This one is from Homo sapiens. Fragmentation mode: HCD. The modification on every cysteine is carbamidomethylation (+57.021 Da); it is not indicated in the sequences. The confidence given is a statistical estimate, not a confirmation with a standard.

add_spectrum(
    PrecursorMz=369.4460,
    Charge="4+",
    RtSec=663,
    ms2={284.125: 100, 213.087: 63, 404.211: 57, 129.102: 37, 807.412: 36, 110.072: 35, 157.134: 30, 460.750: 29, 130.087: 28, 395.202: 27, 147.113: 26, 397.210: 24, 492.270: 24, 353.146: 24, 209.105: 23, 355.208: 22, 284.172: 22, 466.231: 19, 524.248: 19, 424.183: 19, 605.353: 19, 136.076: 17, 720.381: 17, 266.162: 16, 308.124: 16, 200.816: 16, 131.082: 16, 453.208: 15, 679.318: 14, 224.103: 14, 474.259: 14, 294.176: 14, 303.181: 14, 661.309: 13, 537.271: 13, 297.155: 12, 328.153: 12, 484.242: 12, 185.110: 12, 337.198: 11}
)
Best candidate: PN(deam)ALSALSDLHAHK, 99%
Modified residues: deamidation on N2 | Theoretical neutral mass: 1473.7576 Da | Error: -1.8 ppm | Matched intensity: 74% | Bonds covered: 12 of 13 | Source protein: Hemoglobin subunit alpha (HBA1, P69905) | Taxon: Homo sapiens | Order not shown by the fragments: P1-N2
Interpreted peaks:
imm(H) 110.072
y1-H2O+ 129.102
y1-NH3+ 130.087
y1+ 147.113
HA internal 209.105
b2+ 213.087
y2-H2O+ 266.162
b3+ 284.125
y2+ 284.172
y5++ 303.181
y3-H2O+ 337.198
y3+ 355.208
y7-H2O++ 395.202
b4+ 397.210
y7++ 404.211
SDLH internal 453.208
y8++ 460.750
b5-H2O+ 466.231
y4-H2O+ 474.259
b5+ 484.242
y4+ 492.270
b6-H2O+ 537.271
y5+ 605.353
y6+ 720.381
y7+ 807.412